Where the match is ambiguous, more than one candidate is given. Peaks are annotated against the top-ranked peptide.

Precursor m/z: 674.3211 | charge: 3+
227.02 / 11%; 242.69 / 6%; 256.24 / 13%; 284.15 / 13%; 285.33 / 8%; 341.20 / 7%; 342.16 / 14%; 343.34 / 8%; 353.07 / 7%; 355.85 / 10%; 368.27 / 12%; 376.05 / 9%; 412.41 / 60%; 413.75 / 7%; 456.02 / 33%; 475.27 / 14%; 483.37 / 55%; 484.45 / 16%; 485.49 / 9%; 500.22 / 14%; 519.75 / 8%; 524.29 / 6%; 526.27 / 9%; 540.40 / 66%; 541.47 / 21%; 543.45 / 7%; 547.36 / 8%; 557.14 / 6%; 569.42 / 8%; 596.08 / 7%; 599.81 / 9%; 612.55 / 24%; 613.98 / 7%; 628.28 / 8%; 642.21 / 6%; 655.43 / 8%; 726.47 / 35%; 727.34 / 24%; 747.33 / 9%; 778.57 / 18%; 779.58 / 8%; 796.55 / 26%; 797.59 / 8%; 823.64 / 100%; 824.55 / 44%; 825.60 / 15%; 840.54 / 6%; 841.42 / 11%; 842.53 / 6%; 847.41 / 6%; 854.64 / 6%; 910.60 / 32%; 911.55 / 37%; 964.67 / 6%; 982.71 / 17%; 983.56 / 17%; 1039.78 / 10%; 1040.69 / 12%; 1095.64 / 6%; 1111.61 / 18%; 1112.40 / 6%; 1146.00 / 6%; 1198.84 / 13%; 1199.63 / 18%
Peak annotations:
- y6, 540.40
- y7 +W, 726.47
- y8 +P, 823.64
- y8(2+), 412.41
- y9 +S, 910.60
- y9(2+), 456.02
- b4, 368.27
- b6 +DE, 612.55
- b8 +PS, 796.55
- b9 +W, 982.71
- b10 +E, 1111.61
- b11(2+) +S, 599.81
- b8-H2O, 778.57
- b10-H2O(2+), 547.36
- y5 or b5, 483.37
- y6 13C, 541.47
- b8-H2O 13C, 779.58
- b8 13C, 797.59
- y8 13C, 824.55
Suggested sequence: AAKPDEPSWESPWGPGRPG
Chance of being right: 99%
Theoretical neutral mass: 2019.9439 Da
Error: -1.2 ppm
Explained intensity: 56%
Backbone bonds with an ion: 8 of 18
Precursor neutral mass: 2019.941 Da
Stretches of unproven order: A1-P4, D5-E6, P7-S8, G14-G19

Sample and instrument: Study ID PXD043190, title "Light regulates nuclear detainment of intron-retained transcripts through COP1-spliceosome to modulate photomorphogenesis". Organism: Arabidopsis thaliana. Experimental condition: genotype: DCS4 overexpression (Flag tag); treatment: immunoprecipitation bait DCS4 (Flag tag). The proteins were cleaved with trypsin. The spectra come from Orbitrap Fusion, and fragmentation was by HCD. Fragments were measured at unit resolution, so match them within 0.5 m/z.